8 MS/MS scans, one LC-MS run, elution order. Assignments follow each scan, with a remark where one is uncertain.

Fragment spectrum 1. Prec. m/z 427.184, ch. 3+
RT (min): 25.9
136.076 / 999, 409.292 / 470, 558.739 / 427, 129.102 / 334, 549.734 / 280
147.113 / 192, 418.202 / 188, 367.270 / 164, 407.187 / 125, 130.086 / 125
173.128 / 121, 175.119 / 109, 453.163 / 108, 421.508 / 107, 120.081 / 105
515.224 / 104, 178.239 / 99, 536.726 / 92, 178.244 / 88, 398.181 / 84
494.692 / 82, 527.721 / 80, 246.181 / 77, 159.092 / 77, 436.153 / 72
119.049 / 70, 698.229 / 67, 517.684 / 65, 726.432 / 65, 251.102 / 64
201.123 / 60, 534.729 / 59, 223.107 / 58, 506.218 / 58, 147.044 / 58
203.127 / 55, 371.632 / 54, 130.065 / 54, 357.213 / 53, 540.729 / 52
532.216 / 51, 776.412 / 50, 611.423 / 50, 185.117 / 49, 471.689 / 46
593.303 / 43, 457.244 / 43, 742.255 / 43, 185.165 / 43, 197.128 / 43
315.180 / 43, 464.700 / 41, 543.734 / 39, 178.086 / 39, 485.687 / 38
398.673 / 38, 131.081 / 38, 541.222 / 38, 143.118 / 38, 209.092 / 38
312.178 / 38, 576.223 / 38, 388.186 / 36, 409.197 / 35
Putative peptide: YSTDVSVDEVK with a calcium ion in place of two protons (+37.947 Da) (unlocalised) 90%
Fragment assignments:
| m/z | ion |
|---|---|
| 147.113 | y1 |
| 246.181 | y2 |
| 407.187 | y7^2+ |
| 464.700 | y8^2+ |
| 515.224 | y9^2+ |
| 558.739 | y10^2+ |
| 251.102 | b2 |
| 129.102 | y1-H2O |
| 130.086 | y1-NH3 |
| 357.213 | y3-H2O |
| 398.181 | y7-H2O^2+ |
| 398.673 | y7-NH3^2+ |
| 506.218 | y9-H2O^2+ |
| 549.734 | y10-H2O^2+ |
| 223.107 | a2 |
| 421.508 | parent-NH3^3+ |
| 136.076 | imm Y |

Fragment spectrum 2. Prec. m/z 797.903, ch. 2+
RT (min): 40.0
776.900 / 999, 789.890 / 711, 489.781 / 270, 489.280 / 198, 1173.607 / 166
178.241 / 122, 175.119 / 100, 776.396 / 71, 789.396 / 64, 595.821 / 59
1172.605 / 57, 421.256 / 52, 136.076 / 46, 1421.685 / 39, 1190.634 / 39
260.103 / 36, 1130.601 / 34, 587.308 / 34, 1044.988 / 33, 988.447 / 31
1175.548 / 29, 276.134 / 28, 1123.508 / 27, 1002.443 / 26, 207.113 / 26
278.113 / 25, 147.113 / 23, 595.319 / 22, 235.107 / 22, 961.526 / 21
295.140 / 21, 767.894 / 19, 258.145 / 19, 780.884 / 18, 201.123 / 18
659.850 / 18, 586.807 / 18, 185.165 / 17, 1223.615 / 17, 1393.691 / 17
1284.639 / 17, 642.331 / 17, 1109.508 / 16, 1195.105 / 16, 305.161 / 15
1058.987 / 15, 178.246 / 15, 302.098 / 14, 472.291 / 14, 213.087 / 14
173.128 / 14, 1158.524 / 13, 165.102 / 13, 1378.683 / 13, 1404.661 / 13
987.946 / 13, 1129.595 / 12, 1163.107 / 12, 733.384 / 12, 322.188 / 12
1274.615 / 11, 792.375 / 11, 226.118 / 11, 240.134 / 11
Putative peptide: [Carbamyl]-SFQPDTGRIEVFR 90%
Fragment assignments:
| m/z | ion |
|---|---|
| 175.119 | y1 |
| 322.188 | y2 |
| 421.256 | y3 |
| 489.280 | y8^2+ |
| 595.319 | y10^2+ |
| 278.113 | b2 |
| 305.161 | y2-NH3 |
| 1172.605 | y10-NH3 |
| 586.807 | y10-NH3^2+ |
| 260.103 | b2-H2O |
| 789.396 | parent-NH3^2+ |

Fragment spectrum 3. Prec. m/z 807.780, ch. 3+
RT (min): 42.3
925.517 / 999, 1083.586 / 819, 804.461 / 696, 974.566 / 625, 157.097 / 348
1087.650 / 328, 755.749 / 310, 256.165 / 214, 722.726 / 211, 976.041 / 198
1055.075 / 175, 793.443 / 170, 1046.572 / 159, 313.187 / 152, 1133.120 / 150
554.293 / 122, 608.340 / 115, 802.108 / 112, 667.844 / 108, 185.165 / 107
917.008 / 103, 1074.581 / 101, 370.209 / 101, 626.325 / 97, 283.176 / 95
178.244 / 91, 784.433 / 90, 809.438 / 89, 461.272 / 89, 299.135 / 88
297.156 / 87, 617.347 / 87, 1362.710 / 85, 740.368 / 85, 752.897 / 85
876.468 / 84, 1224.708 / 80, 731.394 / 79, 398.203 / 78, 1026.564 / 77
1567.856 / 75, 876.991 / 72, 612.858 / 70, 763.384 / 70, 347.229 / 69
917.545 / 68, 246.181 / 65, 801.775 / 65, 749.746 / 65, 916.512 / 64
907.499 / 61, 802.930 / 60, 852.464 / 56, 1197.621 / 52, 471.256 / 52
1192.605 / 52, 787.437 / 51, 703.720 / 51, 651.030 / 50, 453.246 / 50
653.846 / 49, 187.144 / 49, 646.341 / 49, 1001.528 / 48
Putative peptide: [Carbamyl]-LVGGTTPGKGGQTHLGLPVFNTVK 85%
Fragment assignments:
| m/z | ion |
|---|---|
| 246.181 | y2 |
| 347.229 | y3 |
| 461.272 | y4 |
| 608.340 | y5 |
| 804.461 | y7 |
| 917.545 | y8 |
| 974.566 | y9 |
| 1087.650 | y10 |
| 1224.708 | y11 |
| 612.858 | y11^2+ |
| 1567.856 | y15 |
| 784.433 | y15^2+ |
| 876.991 | y17^2+ |
| 925.517 | y18^2+ |
| 976.041 | y19^2+ |
| 1026.564 | y20^2+ |
| 1055.075 | y21^2+ |
| 703.720 | y21^3+ |
| 1083.586 | y22^2+ |
| 722.726 | y22^3+ |
| 1133.120 | y23^2+ |
| 755.749 | y23^3+ |
| 157.097 | b1 |
| 256.165 | b2 |
| 313.187 | b3 |
| 370.209 | b4 |
| 471.256 | b5 |
| 1197.621 | b13 |
| 667.844 | b14^2+ |
| 752.897 | b16^2+ |
| 809.438 | b17^2+ |
| 907.499 | b19^2+ |
| 787.437 | y7-NH3 |
| 916.512 | y18-H2O^2+ |
| 917.008 | y18-NH3^2+ |
| 1046.572 | y21-NH3^2+ |
| 1074.581 | y22-H2O^2+ |
| 453.246 | b5-H2O |
| 554.293 | b6-H2O |
| 801.775 | parent-H2O^3+ |
| 802.108 | parent-NH3^3+ |
| 283.176 | int. PGK |

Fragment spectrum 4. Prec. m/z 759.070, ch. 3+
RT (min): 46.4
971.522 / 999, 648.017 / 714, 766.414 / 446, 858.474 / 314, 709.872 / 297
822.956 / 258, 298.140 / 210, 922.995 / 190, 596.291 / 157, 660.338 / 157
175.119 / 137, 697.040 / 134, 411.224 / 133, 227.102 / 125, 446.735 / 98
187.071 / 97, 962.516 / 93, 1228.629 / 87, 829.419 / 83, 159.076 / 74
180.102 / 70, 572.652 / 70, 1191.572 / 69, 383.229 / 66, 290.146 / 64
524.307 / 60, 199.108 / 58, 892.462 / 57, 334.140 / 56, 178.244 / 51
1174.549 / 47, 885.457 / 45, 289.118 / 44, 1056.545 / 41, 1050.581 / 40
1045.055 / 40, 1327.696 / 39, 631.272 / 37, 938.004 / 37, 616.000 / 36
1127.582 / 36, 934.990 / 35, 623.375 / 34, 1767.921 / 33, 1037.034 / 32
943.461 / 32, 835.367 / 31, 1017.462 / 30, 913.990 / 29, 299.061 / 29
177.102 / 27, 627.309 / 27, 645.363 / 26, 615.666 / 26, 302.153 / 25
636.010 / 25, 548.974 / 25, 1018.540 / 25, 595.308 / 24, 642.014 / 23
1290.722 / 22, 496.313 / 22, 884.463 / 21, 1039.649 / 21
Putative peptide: MGLVDQ[Deamidated]LVEPLGPGLKPPEER 35%
Fragment assignments:
| m/z | ion |
|---|---|
| 175.119 | y1 |
| 627.309 | y5 |
| 645.363 | y12^2+ |
| 938.004 | y17^2+ |
| 302.153 | b3 |

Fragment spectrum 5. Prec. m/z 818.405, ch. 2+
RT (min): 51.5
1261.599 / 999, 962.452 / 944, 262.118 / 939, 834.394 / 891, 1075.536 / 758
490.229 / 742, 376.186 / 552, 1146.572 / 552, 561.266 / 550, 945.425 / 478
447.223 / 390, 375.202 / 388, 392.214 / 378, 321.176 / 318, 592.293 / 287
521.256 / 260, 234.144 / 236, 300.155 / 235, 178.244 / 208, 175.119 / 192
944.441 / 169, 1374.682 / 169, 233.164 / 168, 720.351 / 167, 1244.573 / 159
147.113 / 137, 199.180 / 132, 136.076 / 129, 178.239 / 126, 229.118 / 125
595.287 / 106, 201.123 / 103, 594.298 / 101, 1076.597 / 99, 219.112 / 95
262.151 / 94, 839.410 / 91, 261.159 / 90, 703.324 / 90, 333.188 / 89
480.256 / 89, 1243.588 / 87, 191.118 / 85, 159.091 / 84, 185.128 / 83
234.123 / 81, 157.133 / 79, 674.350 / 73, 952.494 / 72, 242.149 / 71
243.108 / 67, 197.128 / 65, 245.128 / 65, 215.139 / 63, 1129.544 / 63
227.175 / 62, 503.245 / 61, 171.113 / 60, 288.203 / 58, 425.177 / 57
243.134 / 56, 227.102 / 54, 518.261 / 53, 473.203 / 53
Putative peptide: [Carbamyl]-AFLDALQNQAEASSK 90%
Fragment assignments:
| m/z | ion |
|---|---|
| 147.113 | y1 |
| 234.144 | y2 |
| 321.176 | y3 |
| 392.214 | y4 |
| 521.256 | y5 |
| 592.293 | y6 |
| 720.351 | y7 |
| 834.394 | y8 |
| 962.452 | y9 |
| 1075.536 | y10 |
| 1146.572 | y11 |
| 1261.599 | y12 |
| 1374.682 | y13 |
| 262.118 | b2 |
| 375.202 | b3 |
| 490.229 | b4 |
| 561.266 | b5 |
| 674.350 | b6 |
| 503.245 | y5-H2O |
| 703.324 | y7-NH3 |
| 944.441 | y9-H2O |
| 945.425 | y9-NH3 |
| 1129.544 | y11-NH3 |
| 1243.588 | y12-H2O |
| 234.123 | a2 |
| 157.133 | int. AL-CO |
| 185.128 | int. AL |
| 201.123 | int. LD-CO |
| 229.118 | int. LD |
| 233.164 | int. FL-CO |
| 242.149 | int. LQ |
| 243.108 | int. QN |
| 261.159 | int. FL |
| 300.155 | int. LDA |
| 376.186 | int. FLD |
| 447.223 | int. FLDA |

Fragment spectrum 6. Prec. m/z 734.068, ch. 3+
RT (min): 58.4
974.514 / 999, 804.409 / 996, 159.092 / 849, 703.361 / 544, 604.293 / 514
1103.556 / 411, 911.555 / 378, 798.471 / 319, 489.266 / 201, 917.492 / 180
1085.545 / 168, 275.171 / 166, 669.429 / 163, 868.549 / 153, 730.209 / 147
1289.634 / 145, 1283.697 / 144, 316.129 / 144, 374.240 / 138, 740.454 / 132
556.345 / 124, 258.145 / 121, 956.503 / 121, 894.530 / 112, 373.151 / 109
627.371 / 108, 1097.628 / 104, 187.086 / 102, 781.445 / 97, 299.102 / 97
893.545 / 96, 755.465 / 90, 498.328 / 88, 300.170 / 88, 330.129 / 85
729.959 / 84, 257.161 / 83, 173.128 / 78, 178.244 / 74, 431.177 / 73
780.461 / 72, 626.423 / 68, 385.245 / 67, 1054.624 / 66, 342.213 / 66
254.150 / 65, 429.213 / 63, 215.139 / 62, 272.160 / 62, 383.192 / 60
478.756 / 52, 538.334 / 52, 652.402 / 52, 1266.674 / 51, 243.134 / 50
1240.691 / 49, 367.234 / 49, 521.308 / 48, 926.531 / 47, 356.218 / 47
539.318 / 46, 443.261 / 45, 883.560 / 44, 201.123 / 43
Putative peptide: [Carbamyl]-KGLTLIELWEGLTVDDVQK 90%
Fragment assignments:
| m/z | ion |
|---|---|
| 275.171 | y2 |
| 374.240 | y3 |
| 489.266 | y4 |
| 604.293 | y5 |
| 703.361 | y6 |
| 804.409 | y7 |
| 917.492 | y8 |
| 974.514 | y9 |
| 1103.556 | y10 |
| 1289.634 | y11 |
| 342.213 | b3 |
| 443.261 | b4 |
| 556.345 | b5 |
| 669.429 | b6 |
| 798.471 | b7 |
| 911.555 | b8 |
| 1097.628 | b9 |
| 1283.697 | b11 |
| 257.161 | y2-H2O |
| 258.145 | y2-NH3 |
| 956.503 | y9-H2O |
| 478.756 | y9-H2O^2+ |
| 1085.545 | y10-H2O |
| 538.334 | b5-H2O |
| 539.318 | b5-NH3 |
| 652.402 | b6-NH3 |
| 780.461 | b7-H2O |
| 781.445 | b7-NH3 |
| 893.545 | b8-H2O |
| 894.530 | b8-NH3 |
| 1266.674 | b11-NH3 |
| 883.560 | a8 |
| 173.128 | int. TV-CO |
| 201.123 | int. TV |
| 215.139 | int. LT |
| 243.134 | int. IE |
| 254.150 | int. GLT-H2O |
| 272.160 | int. GLT |
| 300.170 | int. LW |
| 316.129 | int. WE |
| 330.129 | int. VDD |
| 356.218 | int. LIE |
| 373.151 | int. WEG |
| 385.245 | int. GLTL |
| 429.213 | int. ELW |
| 431.177 | int. TVDD |
| 159.092 | imm W |

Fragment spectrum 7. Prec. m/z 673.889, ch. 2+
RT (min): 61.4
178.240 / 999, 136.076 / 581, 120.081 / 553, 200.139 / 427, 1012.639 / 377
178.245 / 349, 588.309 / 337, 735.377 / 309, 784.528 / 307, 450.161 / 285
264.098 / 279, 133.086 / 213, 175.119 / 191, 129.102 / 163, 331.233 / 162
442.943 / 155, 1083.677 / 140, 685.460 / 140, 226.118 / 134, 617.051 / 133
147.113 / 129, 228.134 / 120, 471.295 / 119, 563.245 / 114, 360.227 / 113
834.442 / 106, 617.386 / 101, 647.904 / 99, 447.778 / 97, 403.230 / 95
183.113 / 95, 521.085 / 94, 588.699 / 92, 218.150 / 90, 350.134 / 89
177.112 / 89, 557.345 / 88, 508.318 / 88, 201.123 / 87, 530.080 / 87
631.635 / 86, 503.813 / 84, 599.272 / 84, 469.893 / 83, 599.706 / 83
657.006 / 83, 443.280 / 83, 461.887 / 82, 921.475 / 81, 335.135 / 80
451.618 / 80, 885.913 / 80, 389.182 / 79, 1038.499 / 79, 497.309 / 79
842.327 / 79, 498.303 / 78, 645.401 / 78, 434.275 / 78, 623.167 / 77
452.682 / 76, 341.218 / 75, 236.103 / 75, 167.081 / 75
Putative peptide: [Carbamyl]-GYADIVQLLLAK 85%
Fragment assignments:
| m/z | ion |
|---|---|
| 147.113 | y1 |
| 218.150 | y2 |
| 331.233 | y3 |
| 685.460 | y6 |
| 784.528 | y7 |
| 1012.639 | y9 |
| 1083.677 | y10 |
| 264.098 | b2 |
| 335.135 | b3 |
| 450.161 | b4 |
| 563.245 | b5 |
| 129.102 | y1-H2O |
| 200.139 | y2-H2O |
| 201.123 | y2-NH3 |
| 236.103 | a2 |
| 341.218 | int. IVQ |
| 350.134 | int. YAD |
| 136.076 | imm Y |

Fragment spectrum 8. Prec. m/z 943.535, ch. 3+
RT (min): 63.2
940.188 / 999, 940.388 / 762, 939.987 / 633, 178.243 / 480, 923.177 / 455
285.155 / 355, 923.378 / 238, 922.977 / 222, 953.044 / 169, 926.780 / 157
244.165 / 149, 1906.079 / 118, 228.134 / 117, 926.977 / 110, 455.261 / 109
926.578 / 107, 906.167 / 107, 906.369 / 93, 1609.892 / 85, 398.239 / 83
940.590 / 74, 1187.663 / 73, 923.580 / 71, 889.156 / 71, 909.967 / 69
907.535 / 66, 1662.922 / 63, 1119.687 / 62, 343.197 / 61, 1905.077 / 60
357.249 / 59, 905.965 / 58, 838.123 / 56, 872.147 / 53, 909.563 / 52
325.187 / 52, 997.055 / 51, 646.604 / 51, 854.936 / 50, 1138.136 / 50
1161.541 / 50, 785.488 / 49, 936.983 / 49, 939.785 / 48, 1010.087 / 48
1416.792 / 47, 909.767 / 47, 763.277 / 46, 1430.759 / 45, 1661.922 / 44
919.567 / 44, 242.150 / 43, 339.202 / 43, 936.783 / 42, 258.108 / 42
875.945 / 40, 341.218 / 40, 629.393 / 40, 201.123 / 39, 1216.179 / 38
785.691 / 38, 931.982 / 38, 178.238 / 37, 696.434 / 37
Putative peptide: [Carbamyl]-ALGLGVEQLPVVFEDVVLHQATILPK 35%
Fragment assignments:
| m/z | ion |
|---|---|
| 244.165 | y2 |
| 357.249 | y3 |
| 907.535 | y8 |
| 1119.687 | y10 |
| 1609.892 | y14 |
| 1905.077 | y17 |
| 953.044 | y17^2+ |
| 1138.136 | y20^2+ |
| 1187.663 | y21^2+ |
| 1216.179 | y22^2+ |
| 228.134 | b2 |
| 285.155 | b3 |
| 398.239 | b4 |
| 455.261 | b5 |
| 1906.079 | y17 13C |

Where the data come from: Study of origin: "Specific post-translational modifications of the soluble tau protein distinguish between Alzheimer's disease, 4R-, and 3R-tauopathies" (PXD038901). Biological source: Homo sapiens. Sample details: material: post mortem brain cortex. Enzymatic digestion was performed using trypsin. MS2 spectra: HCD, acquired on Orbitrap Fusion Lumos.